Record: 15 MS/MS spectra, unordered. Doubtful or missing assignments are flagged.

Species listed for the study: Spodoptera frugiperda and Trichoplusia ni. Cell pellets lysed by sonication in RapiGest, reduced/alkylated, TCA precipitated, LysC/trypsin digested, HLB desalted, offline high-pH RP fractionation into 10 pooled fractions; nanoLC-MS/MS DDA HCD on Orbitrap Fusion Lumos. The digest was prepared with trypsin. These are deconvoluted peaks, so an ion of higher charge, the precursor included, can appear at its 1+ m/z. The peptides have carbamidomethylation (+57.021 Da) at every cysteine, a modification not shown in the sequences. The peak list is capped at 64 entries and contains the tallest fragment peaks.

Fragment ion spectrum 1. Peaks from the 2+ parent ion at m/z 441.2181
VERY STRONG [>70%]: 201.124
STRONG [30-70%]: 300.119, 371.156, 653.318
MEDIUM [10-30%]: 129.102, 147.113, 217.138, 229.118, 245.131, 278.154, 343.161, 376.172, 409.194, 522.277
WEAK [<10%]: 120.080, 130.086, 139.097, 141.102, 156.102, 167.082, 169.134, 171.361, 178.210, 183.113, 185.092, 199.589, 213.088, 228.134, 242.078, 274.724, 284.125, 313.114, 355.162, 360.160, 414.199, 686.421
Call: DLMIMMK
Confidence: strong, 85%
Molecular formula: C37H68N8O10S3
Explained intensity: 59%
Backbone bonds with an ion: 5 of 6
Precursor neutral mass: 880.422 Da
Fragment assignments: a2 201.12, y5 653.32, y2 278.15, y3 409.19, internal LM 245.13, y4 522.28, internal LM-CO 217.14, y1 147.11, internal MIM 376.17, b2 229.12, y1-H2O 129.10, y1-NH3 130.09, b3 360.16

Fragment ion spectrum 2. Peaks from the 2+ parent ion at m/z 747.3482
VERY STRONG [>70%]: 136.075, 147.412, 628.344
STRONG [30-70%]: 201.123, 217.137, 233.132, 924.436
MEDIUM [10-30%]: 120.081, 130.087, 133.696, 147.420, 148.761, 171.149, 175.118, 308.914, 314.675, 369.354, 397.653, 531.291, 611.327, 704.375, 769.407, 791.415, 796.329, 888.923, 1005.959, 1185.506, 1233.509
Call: none found
Precursor neutral mass: 1492.682 Da

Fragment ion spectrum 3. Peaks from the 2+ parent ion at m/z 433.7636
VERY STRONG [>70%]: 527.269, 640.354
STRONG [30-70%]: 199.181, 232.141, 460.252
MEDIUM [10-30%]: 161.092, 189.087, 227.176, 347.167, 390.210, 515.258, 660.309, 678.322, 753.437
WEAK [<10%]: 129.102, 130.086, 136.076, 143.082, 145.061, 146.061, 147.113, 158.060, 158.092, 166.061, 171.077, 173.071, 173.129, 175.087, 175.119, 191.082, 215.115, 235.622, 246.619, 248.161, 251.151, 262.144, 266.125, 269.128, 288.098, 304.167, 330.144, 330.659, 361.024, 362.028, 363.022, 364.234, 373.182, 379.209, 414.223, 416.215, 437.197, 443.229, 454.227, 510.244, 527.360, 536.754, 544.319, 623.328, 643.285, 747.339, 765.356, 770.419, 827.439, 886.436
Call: LLIHQSR
Confidence: strong, 90%
Molecular formula: C38H67N13O10
Explained intensity: 50%
Backbone bonds with an ion: 5 of 6
Precursor neutral mass: 865.513 Da
Fragment assignments: y4 527.27, y5 640.35, a2 199.18, y6 753.44, y3 390.21, b2 227.18, y1 175.12, internal IH 251.15, y4-NH3 510.24, y3-NH3 373.18, y5-NH3 623.33, internal HQ 266.13, y1-NH3 158.09, internal IHQ 379.21, internal LIH 364.23

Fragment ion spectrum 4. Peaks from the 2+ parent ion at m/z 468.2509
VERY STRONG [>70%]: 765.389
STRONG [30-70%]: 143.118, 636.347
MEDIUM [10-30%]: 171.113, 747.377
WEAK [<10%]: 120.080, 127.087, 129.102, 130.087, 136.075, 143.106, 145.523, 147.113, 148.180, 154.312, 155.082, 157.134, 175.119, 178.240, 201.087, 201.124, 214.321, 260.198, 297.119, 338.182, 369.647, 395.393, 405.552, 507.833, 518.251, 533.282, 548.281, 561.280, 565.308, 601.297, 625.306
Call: AVEANLYR
Confidence: strong, 90%
Molecular formula: C41H66N12O13
Explained intensity: 80%
Backbone bonds with an ion: 5 of 7
Precursor neutral mass: 934.487 Da
Fragment assignments: y6 765.39, a2 143.12, y5 636.35, b2 171.11, y6-H2O 747.38, y4 565.31, y1 175.12, y2 338.18, imm(Y) 136.08, y4-NH3 548.28, internal EA 201.09

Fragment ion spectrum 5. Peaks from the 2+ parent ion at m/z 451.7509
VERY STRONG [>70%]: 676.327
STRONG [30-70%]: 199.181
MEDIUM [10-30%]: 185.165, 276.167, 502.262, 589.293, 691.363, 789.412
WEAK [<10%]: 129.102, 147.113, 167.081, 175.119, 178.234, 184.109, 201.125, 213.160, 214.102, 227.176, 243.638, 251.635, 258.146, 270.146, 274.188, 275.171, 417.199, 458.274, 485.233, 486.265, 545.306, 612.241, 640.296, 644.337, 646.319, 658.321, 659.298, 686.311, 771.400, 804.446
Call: LLSSPETR
Confidence: strong, 90%
Molecular formula: C38H67N11O14
Explained intensity: 74%
Backbone bonds with an ion: 6 of 7
Precursor neutral mass: 901.487 Da
Fragment assignments: y6 676.33, a2 199.18, y7 789.41, y4 502.26, y5 589.29, y2 276.17, b2 227.18, y1 175.12, y4-NH3 485.23, y4++ 251.64, y6-H2O 658.32, y7-H2O 771.40, internal LS 201.13, y6-NH3 659.30

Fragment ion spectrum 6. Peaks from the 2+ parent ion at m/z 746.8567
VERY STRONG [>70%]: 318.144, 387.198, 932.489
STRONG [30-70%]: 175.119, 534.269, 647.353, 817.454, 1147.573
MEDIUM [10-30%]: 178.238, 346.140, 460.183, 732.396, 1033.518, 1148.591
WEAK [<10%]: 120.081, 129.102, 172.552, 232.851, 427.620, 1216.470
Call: not identified
Precursor neutral mass: 1491.699 Da

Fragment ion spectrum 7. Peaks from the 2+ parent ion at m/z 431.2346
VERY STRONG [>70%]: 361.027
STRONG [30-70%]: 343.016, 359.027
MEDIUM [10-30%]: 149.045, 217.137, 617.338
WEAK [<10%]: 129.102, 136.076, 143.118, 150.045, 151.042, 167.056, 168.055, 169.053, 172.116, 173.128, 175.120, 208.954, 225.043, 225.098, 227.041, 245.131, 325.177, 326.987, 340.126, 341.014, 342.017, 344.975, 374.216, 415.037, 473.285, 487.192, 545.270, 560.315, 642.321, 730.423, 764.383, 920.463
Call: MLGSVAAGR
Confidence: strong, 95%
Molecular formula: C35H64N12O11S
Explained intensity: 18%
Backbone bonds with an ion: 6 of 8
From protein: DNA topoisomerase 2-binding protein 1 (LOC113492968, A0A7E5VE29)
Precursor neutral mass: 860.455 Da
Fragment assignments: y7 617.34, a2 217.14, y8 730.42, y1 175.12, y4 374.22, y6 560.32, b2 245.13, y5 473.29

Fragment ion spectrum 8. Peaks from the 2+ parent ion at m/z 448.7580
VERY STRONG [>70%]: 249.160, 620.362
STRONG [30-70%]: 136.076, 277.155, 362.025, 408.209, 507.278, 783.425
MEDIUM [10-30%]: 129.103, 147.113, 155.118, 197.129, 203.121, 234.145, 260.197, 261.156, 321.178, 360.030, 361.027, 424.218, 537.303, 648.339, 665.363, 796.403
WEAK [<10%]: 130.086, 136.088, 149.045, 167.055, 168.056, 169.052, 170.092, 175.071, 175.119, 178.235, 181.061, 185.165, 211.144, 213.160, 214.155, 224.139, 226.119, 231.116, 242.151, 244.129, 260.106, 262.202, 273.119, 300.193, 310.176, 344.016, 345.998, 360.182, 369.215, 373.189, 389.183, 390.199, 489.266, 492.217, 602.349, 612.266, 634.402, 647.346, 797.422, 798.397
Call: IYIVSSSK
Confidence: very strong, 99%
Molecular formula: C41H69N9O13
Explained intensity: 55%
Backbone bonds with an ion: 7 of 7
From protein: DNA polymerase alpha subunit B (LOC113498921, A0A7E5W2Z9)
Precursor neutral mass: 895.501 Da
Fragment assignments: y6 620.36, a2 249.16, imm(Y) 136.08, y7 783.43, y4 408.21, y5 507.28, b2 277.16, y1 147.11, y1-H2O 129.10, y3 321.18, y2 234.15, y1-NH3 130.09, internal IV-CO 185.17, internal IV 213.16, y4-H2O 390.20, y6-H2O 602.35, y5-H2O 489.27, internal SS 175.07, internal IVS 300.19

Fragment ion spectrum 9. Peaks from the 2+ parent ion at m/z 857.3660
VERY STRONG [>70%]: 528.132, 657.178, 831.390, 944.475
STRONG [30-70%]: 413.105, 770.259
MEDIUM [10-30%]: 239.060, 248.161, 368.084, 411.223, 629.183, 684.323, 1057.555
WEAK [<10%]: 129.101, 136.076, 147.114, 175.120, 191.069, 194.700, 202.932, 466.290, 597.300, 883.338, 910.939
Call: none found
Precursor neutral mass: 1712.717 Da

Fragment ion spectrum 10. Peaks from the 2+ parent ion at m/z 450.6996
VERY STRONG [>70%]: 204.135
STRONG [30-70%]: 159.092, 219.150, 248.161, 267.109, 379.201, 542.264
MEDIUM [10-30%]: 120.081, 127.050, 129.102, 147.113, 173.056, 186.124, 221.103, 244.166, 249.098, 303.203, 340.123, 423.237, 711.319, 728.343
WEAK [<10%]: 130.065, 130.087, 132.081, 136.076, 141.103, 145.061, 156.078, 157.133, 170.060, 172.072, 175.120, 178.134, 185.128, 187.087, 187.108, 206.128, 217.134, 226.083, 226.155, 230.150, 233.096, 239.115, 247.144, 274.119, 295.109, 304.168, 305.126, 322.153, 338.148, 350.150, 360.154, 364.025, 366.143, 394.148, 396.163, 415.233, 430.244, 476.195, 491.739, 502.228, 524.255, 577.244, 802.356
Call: GDWYMTK
Confidence: strong, 85%
Molecular formula: C41H57N9O12S
Explained intensity: 39%
Backbone bonds with an ion: 5 of 6
Precursor neutral mass: 899.385 Da
Fragment assignments: imm(W) 159.09, y4 542.26, y2 248.16, y3 379.20, y1 147.11, y1-H2O 129.10, y5 728.34, y5-NH3 711.32, b2 173.06, y1-NH3 130.09, a2 145.06, y2-H2O 230.15, imm(Y) 136.08, y4-H2O 524.26

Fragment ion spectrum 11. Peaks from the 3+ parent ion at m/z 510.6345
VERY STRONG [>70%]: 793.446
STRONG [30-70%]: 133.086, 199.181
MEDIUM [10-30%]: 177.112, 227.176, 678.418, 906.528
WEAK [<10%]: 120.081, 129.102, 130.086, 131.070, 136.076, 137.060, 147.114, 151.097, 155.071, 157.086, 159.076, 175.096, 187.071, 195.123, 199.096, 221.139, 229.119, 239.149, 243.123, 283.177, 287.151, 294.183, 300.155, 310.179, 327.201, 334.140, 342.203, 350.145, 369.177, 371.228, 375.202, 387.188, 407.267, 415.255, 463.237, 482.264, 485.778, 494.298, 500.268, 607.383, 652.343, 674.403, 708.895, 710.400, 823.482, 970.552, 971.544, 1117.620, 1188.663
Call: no reliable match
Precursor neutral mass: 1528.882 Da

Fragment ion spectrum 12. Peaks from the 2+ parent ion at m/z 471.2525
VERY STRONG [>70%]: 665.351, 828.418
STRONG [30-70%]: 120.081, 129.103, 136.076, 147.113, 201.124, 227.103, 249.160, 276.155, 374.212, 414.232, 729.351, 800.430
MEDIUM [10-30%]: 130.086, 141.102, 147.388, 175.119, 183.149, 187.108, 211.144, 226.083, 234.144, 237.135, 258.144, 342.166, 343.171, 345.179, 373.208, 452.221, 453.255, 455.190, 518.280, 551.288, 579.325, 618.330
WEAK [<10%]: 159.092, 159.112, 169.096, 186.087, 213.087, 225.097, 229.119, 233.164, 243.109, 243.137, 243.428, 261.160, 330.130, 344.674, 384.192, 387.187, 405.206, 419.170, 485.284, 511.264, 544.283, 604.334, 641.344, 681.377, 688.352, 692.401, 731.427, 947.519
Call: IYFLEEK
Confidence: strong, 95%
Molecular formula: C46H68N8O13
Explained intensity: 39%
Backbone bonds with an ion: 5 of 6
Precursor neutral mass: 940.490 Da
Fragment assignments: y5 665.35, y6 828.42, y2 276.16, a2 249.16, imm(Y) 136.08, y1-H2O 129.10, y1 147.11, imm(F) 120.08, y2-H2O 258.14, y4 518.28, y1-NH3 130.09, y3-H2O 387.19

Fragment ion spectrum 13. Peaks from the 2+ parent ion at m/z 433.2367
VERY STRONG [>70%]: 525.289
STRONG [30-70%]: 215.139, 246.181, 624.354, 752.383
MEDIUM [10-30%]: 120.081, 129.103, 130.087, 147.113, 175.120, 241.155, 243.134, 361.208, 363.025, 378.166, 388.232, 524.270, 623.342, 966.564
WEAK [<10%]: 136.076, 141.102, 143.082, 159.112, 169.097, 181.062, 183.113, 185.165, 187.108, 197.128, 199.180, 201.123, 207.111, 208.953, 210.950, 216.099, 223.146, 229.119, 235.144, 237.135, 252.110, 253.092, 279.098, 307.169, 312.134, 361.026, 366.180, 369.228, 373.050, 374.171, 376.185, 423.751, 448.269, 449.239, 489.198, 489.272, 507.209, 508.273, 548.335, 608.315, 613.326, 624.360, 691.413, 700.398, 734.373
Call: IEVYDVK
Confidence: very strong, 98%
Molecular formula: C40H64N8O13
Explained intensity: 44%
Backbone bonds with an ion: 6 of 6
From protein: phosphatidylinositol-3,4-bisphosphate 4-phosphatase (LOC113508359, A0A7E5X1S8)
Precursor neutral mass: 864.459 Da
Fragment assignments: y6 752.38, y2 246.18, a2 215.14, internal VYD 378.17, y5 623.34, b2 243.13, y1 147.11, y4 524.27, y1-H2O 129.10, y1-NH3 130.09, y3 361.21, internal EVYD 507.21, y6-H2O 734.37, imm(Y) 136.08

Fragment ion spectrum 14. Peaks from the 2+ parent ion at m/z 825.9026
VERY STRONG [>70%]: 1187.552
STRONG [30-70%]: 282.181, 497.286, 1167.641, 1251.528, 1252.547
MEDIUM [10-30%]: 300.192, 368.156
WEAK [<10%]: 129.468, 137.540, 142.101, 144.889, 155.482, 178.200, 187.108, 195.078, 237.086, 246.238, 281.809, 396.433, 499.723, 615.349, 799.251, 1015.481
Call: unknown
Precursor neutral mass: 1649.791 Da

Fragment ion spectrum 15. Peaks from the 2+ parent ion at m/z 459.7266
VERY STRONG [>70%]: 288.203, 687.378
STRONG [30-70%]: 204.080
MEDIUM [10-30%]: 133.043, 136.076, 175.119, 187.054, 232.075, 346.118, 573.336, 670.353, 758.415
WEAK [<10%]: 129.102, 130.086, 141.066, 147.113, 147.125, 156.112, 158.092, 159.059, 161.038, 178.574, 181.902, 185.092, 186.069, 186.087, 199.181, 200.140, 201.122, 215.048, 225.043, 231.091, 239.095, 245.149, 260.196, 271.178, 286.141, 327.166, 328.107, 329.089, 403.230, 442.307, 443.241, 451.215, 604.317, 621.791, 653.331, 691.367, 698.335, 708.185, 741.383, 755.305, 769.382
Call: CANLGDIR
Confidence: strong, 90%
Molecular formula: C36H63N13O13S
Explained intensity: 78%
Backbone bonds with an ion: 6 of 7
Precursor neutral mass: 917.439 Da
Fragment assignments: y2 288.20, y6 687.38, a2 204.08, b3 346.12, b2 232.08, y7 758.42, y5 573.34, a1 133.04, y6-NH3 670.35, y1 175.12, y2-NH3 271.18, y3 403.23, b3-NH3 329.09, y7-NH3 741.38, prec-NH3++ 451.22, internal LGD 286.14, b3-H2O 328.11, internal AN 186.09, y1-NH3 158.09